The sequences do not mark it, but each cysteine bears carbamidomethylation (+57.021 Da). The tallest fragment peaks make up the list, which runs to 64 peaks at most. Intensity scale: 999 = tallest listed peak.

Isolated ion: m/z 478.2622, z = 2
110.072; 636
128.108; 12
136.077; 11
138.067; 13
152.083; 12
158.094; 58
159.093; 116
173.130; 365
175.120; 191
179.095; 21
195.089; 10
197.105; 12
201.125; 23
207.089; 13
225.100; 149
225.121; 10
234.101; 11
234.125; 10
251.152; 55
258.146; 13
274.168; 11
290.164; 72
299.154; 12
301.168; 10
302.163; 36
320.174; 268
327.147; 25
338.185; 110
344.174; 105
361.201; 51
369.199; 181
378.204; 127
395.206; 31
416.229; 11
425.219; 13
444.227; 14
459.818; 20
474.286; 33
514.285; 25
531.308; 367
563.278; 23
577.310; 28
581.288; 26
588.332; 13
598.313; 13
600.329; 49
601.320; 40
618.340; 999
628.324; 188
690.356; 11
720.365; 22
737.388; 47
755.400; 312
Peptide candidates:
1. SLHSGLWR: 99%
Modifications: none | Molecular formula: C43H66N14O11 | Precursor error: +6.6 ppm | Source protein: Voltage-dependent calcium channel gamma-5 subunit (CACNG5, Q9UF02) | Residues: 53-60 | Protein's organism: Homo sapiens | Residues whose order the peaks leave open: S1-L2
Explained peaks:
110.072 Imm-H
158.094 y1-17
159.093 Imm-W
173.130 a2
175.120 y1
197.105 int HS-28
201.125 b2
207.089 int HS-18
225.100 int HS
251.152 int LH
258.146 int SGL
320.174 b3-18
338.185 b3
344.174 y2-17
361.201 y2
369.199 y6-18^2
378.204 y6^2
395.206 int LHSG
425.219 b4
444.227 int SGLW
474.286 y3
514.285 y4-17
531.308 y4
577.310 b6-18
600.329 y5-18
618.340 y5
737.388 y6-18
755.400 y6

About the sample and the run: The sample under study is from Homo sapiens. These are HCD spectra.